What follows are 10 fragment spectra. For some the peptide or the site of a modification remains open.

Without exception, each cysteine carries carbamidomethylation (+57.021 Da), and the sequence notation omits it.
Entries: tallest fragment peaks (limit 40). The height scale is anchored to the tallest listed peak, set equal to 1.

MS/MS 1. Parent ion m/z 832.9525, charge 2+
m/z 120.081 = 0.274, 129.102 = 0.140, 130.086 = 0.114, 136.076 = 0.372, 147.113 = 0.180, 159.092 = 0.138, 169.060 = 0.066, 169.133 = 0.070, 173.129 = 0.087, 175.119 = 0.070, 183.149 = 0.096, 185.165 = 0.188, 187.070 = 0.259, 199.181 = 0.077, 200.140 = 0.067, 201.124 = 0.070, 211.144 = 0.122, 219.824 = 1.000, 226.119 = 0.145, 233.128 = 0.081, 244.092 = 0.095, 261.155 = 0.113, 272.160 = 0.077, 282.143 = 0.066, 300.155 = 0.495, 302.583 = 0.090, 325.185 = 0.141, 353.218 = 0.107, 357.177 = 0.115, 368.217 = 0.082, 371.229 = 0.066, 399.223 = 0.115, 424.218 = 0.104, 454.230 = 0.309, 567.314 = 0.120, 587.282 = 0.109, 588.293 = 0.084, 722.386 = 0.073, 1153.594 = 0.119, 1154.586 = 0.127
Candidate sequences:
1. EGLVIPLNEIYYNK - firm
Precursor error: +5.0 ppm
Peak assignments: y1-H2O+ 129.10, y1-NH3+ 130.09, immonium Y 136.08, y1+ 147.11, b2-H2O+ 169.06, b2+ 187.07, y2+ 261.16, a3+ 272.16, b3-H2O+ 282.14, b3+ 300.16, internal PLN 325.19, internal LNE 357.18, a4+ 371.23, b4+ 399.22, y3+ 424.22, internal PLNE 454.23, internal PLNEI 567.31, y4+ 587.28, y9+ 1153.59

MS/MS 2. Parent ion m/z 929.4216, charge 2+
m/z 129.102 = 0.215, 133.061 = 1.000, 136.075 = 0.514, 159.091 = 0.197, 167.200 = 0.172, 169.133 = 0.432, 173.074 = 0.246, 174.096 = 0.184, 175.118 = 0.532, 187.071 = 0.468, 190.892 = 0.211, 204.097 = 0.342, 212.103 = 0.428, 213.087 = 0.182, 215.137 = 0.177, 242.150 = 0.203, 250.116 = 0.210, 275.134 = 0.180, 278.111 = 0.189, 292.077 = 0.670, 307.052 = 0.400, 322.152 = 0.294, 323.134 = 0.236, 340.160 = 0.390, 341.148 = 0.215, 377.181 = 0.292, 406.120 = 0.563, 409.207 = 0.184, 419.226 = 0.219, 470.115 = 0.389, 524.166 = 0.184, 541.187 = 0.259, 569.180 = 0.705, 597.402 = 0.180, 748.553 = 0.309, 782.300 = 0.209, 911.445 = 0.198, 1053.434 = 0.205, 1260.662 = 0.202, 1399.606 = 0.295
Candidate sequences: no confident match

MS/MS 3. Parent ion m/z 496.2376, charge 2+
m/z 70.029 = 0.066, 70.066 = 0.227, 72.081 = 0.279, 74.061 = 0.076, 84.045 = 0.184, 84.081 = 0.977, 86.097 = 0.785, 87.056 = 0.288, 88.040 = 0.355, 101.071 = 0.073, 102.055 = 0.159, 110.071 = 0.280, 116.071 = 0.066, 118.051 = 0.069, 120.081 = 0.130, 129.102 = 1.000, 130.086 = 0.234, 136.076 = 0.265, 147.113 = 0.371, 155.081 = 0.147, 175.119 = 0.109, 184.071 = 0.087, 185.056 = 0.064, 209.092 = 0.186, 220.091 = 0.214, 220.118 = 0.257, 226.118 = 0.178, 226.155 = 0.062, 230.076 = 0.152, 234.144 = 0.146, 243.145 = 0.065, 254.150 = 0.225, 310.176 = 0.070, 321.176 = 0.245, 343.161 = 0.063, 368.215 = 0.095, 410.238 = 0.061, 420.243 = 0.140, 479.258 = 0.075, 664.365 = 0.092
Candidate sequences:
1. NDDNIVSSK - good
Precursor error: -1.2 ppm
Peak assignments: immonium V 72.08, immonium K-NH3 84.08, immonium L/I 86.10, a1+ 87.06, immonium D 88.04, y1-H2O+ 129.10, y1-NH3+ 130.09, y1+ 147.11, b2+ 230.08, y2+ 234.14, y3+ 321.18, internal DNI 343.16, y4+ 420.24

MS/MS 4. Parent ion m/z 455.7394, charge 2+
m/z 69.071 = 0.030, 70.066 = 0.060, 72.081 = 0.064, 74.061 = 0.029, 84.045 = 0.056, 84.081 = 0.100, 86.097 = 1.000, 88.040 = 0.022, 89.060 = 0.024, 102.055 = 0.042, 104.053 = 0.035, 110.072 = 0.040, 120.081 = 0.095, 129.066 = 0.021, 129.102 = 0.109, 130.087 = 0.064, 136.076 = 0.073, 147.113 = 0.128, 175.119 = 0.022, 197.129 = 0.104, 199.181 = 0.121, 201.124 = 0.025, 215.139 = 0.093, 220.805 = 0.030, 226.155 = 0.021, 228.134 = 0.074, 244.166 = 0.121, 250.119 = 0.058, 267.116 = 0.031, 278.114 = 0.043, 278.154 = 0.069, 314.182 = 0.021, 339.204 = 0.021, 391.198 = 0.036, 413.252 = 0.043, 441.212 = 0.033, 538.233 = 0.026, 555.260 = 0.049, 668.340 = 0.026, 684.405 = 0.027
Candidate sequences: unassigned

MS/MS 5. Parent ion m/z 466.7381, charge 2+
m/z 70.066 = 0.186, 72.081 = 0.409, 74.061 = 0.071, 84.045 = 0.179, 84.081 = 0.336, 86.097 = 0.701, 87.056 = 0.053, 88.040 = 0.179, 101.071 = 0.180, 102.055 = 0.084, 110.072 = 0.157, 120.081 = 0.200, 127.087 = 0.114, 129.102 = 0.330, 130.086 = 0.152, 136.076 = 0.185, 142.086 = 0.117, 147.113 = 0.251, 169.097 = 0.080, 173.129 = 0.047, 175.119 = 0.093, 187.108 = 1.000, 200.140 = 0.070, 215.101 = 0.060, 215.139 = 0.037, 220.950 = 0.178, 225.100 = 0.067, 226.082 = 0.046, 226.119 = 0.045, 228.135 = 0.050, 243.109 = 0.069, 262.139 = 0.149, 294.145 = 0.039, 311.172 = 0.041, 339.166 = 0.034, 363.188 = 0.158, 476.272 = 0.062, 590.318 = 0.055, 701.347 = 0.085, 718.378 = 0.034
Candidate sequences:
1. DVQNLTDK - good
Precursor error: +0.6 ppm
Peak assignments: immonium V 72.08, immonium T 74.06, immonium Q-NH3 84.05, immonium K-NH3 84.08, immonium L/I 86.10, immonium N 87.06, a1+ 88.04, immonium Q 101.07, y1-H2O+ 129.10, y1-NH3+ 130.09, y1+ 147.11, a2+ 187.11, internal VQ-CO 200.14, b2+ 215.10, internal LT 215.14, internal VQ 228.14, internal QN 243.11, y2+ 262.14, y3+ 363.19, y4+ 476.27, y5+ 590.32, y6-NH3+ 701.35, y6+ 718.38

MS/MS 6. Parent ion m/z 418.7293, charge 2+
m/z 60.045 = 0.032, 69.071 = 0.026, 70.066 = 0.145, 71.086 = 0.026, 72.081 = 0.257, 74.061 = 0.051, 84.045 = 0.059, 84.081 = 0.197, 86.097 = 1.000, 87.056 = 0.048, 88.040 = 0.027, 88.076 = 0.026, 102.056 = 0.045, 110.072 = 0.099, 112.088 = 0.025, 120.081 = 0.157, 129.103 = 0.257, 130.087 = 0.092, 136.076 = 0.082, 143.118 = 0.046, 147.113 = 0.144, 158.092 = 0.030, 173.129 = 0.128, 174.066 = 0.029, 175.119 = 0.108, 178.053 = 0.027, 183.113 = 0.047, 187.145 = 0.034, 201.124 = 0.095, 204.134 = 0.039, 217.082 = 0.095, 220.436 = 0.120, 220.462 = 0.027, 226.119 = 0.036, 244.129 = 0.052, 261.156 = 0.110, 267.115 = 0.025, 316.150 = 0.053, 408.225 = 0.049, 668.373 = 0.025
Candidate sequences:
1. LSEVFNK - speculative
2. SIDLFNK - speculative
Peak assignments (best match): immonium S 60.05, immonium V 72.08, immonium E-H2O 84.05, immonium K-NH3 84.08, immonium L/I 86.10, immonium N 87.06, immonium E 102.06, immonium F 120.08, y1-H2O+ 129.10, y1-NH3+ 130.09, y1+ 147.11, a2+ 173.13, b2-H2O+ 183.11, b2+ 201.12, internal SE 217.08, y2-NH3+ 244.13, y2+ 261.16, internal SEV 316.15, y3+ 408.23

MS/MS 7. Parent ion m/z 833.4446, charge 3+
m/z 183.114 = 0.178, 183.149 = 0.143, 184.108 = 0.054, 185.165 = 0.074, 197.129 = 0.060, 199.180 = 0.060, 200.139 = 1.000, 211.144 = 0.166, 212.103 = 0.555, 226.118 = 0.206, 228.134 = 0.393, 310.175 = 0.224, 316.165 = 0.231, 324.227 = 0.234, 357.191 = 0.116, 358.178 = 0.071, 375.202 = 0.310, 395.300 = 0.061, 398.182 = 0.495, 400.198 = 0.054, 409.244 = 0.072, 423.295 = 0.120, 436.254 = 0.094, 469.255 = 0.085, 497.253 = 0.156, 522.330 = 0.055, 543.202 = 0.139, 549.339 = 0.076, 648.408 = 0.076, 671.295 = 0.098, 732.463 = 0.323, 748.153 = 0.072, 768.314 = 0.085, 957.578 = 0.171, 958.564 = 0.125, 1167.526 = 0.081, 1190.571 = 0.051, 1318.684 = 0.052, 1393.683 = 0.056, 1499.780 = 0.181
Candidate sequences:
1. NLFPNWVKPSDNEPQPLLVYK - good
Precursor error: +4.6 ppm
Peak assignments: internal PL-CO 183.15, internal PN-CO 184.11, a2+ 200.14, internal PL 211.14, internal PN 212.10, internal PQ 226.12, b2+ 228.13, y2+ 310.18, internal PLL 324.23, b3-H2O+ 357.19, b3-NH3+ 358.18, b3+ 375.20, internal PNW 398.18, internal NWV 400.20, y3+ 409.24, internal PLLV 423.30, internal PQPL 436.25, internal PNWV 497.25, y4+ 522.33, internal PSDNE 543.20, internal PQPLL 549.34, internal PQPLLV 648.41, y6+ 732.46, y8+ 957.58, y13+ 1499.78

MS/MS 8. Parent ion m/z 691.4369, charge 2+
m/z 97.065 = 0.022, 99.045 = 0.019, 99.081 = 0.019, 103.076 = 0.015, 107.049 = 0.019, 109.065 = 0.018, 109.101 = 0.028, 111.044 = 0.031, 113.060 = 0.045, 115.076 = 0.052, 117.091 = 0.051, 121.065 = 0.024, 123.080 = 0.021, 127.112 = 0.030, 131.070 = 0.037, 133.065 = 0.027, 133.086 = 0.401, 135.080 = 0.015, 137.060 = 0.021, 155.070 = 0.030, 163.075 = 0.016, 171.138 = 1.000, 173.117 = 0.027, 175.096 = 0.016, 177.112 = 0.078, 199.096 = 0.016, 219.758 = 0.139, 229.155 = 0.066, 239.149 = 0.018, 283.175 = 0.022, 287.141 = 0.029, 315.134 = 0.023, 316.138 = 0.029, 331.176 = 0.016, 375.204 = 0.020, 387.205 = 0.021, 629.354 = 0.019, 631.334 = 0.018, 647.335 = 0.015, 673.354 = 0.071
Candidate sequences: unidentified

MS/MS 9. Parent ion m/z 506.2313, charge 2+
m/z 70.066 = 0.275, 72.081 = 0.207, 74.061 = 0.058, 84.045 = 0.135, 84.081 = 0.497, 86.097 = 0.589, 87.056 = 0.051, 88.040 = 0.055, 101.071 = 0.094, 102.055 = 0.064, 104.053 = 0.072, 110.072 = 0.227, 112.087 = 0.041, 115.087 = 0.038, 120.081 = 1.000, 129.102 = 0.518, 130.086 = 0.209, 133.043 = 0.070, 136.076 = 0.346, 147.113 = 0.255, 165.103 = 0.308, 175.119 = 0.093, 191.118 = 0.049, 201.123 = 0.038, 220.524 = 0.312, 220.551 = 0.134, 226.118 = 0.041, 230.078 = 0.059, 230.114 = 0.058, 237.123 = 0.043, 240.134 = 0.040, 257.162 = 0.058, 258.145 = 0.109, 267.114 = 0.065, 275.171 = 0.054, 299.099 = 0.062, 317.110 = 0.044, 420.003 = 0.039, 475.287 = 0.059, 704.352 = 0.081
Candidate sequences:
1. FCNDSLQK - good
Precursor error: -1.1 ppm
Peak assignments: immonium Q-NH3 84.05, immonium K-NH3 84.08, immonium L/I 86.10, immonium N 87.06, immonium D 88.04, immonium Q 101.07, immonium F 120.08, y1-H2O+ 129.10, y1-NH3+ 130.09, immonium C(cam) 133.04, y1+ 147.11, y2-H2O+ 257.16, y2-NH3+ 258.15, y2+ 275.17, internal NDS-H2O 299.10, internal NDS 317.11, y4+ 475.29, y6+ 704.35

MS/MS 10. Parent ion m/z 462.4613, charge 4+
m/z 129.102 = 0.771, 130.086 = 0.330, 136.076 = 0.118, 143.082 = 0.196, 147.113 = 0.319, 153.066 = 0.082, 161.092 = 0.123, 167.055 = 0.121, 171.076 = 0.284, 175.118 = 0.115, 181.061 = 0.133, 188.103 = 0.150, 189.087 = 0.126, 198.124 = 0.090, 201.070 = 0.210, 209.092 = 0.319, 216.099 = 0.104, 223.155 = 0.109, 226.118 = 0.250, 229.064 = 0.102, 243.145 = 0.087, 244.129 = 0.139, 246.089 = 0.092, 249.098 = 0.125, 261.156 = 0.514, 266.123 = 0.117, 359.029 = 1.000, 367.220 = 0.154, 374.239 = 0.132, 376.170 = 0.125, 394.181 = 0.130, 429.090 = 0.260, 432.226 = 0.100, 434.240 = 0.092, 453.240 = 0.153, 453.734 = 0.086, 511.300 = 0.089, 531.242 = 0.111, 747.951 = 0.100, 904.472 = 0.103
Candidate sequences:
1. MNTSEENHHQQHINK - good
Precursor error: -0.8 ppm
Peak assignments: y1-H2O+ 129.10, y1-NH3+ 130.09, y1+ 147.11, b2-NH3+ 229.06, y2-H2O+ 243.15, y2-NH3+ 244.13, b2+ 246.09, y2+ 261.16, y3+ 374.24, internal HQQ 394.18, y4+ 511.30, internal HHQQ 531.24, y7+ 904.47

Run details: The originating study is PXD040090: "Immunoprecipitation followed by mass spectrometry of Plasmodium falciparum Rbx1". The sample material stems from Plasmodium falciparum 3D7. Interaction partners of the Plasmodium falciparum RING-box protein Rbx1 were identified by Myc-Trap immunoprecipitation from parasites episomally expressing myc-tagged PfRbx1. Wild type D10 parasites processed the same way served as the control, with three experiments each. The sample: genotype: episomal PfRbx1-myc expression; treatment: Myc-Trap immunoprecipitation; extract: anti-Myc immunoprecipitate eluate. The peptides come from proteins digested with trypsin. The instrument in this experiment was Q Exactive HF; ions were fragmented by HCD.